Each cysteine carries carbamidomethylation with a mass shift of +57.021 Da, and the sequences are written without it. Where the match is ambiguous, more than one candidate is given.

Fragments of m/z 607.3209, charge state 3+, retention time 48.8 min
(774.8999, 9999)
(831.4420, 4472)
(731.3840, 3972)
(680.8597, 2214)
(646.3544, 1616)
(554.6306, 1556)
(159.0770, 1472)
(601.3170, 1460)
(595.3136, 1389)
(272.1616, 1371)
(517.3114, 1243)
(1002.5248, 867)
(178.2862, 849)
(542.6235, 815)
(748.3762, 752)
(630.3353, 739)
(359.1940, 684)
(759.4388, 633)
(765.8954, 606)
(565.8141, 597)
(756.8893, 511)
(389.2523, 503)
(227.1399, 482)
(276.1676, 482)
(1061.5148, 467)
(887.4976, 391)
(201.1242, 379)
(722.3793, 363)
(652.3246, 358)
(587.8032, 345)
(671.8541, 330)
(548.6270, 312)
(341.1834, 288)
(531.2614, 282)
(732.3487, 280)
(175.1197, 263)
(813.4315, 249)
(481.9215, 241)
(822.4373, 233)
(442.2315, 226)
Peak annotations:
mz,ion
175.12,y1 +R
276.17,y2 +T
389.25,y3 +I
517.31,y4 +Q
646.35,y5 +E
759.44,y6 +L
887.50,y7 +Q
1002.52,y8 +D
565.81,y9 2+ +K
630.34,y10 2+ +E
680.86,y11 2+ +T
731.38,y12 2+ +T
774.90,y13 2+ +S
831.44,y14 2+ +L
554.63,y14 3+
159.08,b2 +SA
272.16,b3 +L
359.19,b4 +S
1061.51,b10
531.26,b10 2+
587.80,b11 2+ +L
652.32,b12 2+ +E
671.85,y11-H2O 2+
722.38,y12-H2O 2+
765.90,y13-H2O 2+
822.44,y14-H2O 2+
341.18,b4-H2O
442.23,b5-H2O
601.32,parent-H2O 3+
201.12,LS internal
Suggested sequence: SALSTTEKDQLEQITR (firm)
Modified residues: none
Explained intensity: 87%
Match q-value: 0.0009
Protein: Transcriptional repressor MprA (mprA, P0ACS1)
Position in protein: 141-156
Precursor neutral mass: 1818.941 Da
Termini: one end was not made by the enzyme
Stretches of unproven order: S1-A2

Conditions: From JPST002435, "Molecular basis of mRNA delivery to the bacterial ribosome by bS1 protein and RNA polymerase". Species sampled: Escherichia coli. Conditions of this sample: fraction: peptide SEC fraction 10. The protease used was trypsin. The fragmentation method was HCD, and the measurements were made on Orbitrap Fusion Lumos.